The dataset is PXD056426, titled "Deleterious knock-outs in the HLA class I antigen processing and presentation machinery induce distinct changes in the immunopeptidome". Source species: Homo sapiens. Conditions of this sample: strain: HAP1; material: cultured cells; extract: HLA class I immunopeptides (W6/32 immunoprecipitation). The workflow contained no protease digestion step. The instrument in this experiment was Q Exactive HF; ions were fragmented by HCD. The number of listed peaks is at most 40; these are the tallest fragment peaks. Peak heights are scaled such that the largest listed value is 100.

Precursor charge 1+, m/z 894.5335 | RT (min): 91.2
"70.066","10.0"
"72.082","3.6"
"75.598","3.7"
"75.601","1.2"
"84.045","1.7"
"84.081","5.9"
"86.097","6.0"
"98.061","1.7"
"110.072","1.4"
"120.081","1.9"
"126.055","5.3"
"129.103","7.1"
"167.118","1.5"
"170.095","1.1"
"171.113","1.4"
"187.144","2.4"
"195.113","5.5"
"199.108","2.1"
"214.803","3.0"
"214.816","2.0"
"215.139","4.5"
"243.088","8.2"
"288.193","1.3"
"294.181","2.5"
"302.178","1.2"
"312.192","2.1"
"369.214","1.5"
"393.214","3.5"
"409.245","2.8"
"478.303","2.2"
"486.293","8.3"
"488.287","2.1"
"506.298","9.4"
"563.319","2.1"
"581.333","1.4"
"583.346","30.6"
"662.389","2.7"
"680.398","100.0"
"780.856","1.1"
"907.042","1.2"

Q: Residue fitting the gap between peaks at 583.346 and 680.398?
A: Here the gap is 97.052, a match for proline (P) with its residue mass of 97.053.

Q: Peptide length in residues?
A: Its length is 9 residues.

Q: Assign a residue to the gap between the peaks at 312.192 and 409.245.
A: For a gap of 97.053, the match is proline (P), with residue mass 97.053.

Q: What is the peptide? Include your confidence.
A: TIPPPTLGV - fairly confident, 90%

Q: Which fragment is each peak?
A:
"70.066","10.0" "immonium P"
"72.082","3.6" "immonium V"
"75.598","3.7" "unknown"
"75.601","1.2" "unknown"
"84.045","1.7" "unknown"
"84.081","5.9" "unknown"
"86.097","6.0" "immonium L/I"
"98.061","1.7" "unknown"
"110.072","1.4" "unknown"
"120.081","1.9" "unknown"
"126.055","5.3" "unknown"
"129.103","7.1" "unknown"
"167.118","1.5" "int. PP-CO"
"170.095","1.1" "unknown"
"171.113","1.4" "int. LG"
"187.144","2.4" "a2"
"195.113","5.5" "int. PP"
"199.108","2.1" "int. PT"
"214.803","3.0" "unknown"
"214.816","2.0" "unknown"
"215.139","4.5" "b2"
"243.088","8.2" "unknown"
"288.193","1.3" "y3"
"294.181","2.5" "unknown"
"302.178","1.2" "unknown"
"312.192","2.1" "b3"
"369.214","1.5" "int. PTLG"
"393.214","3.5" "int. PPPT"
"409.245","2.8" "b4"
"478.303","2.2" "a5"
"486.293","8.3" "y5"
"488.287","2.1" "b5-H2O"
"506.298","9.4" "b5"
"563.319","2.1" "int. PPPTLG"
"581.333","1.4" "unknown"
"583.346","30.6" "y6"
"662.389","2.7" "y7-H2O"
"680.398","100.0" "y7"
"780.856","1.1" "unknown"
"907.042","1.2" "unknown"

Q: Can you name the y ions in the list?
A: y3, y5, y6 and y7.

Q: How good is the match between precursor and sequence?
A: A theoretical m/z of 894.5295 puts the error at +4.5 ppm.